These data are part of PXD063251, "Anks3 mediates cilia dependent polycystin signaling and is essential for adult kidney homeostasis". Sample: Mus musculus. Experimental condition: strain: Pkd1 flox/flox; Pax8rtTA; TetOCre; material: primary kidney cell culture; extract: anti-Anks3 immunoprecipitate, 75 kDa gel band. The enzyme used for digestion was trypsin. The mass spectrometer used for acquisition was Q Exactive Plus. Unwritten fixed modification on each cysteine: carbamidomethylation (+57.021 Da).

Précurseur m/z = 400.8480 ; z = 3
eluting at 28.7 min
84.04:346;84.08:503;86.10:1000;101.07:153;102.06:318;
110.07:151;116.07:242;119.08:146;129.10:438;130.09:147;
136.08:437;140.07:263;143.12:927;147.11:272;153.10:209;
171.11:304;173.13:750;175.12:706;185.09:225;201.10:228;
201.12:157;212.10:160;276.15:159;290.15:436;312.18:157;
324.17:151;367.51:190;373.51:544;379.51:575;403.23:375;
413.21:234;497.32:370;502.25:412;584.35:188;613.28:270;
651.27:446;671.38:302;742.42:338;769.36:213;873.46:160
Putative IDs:
  YRSEDM[Oxidation]LDR (99%)
Share of listed intensity explained: 34%; Backbone bonds with an ion: 4 of 8; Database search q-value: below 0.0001; Source protein: Sciellin (Scel, Q9EQG3); Protein positions: 88-96; Protein's organism: Mus musculus; Observed mass: 1199.522 Da; Residues the ladder does not order: Y1-D5
Matched peaks: Imm-L/I = 86.10; y1 = 175.12; prec-CH4SO 3+ = 379.51; b5 = 651.27; Imm-Y = 136.08; y2 = 290.15; y3 = 403.23; Imm-E-H2O = 84.04; Imm-E = 102.06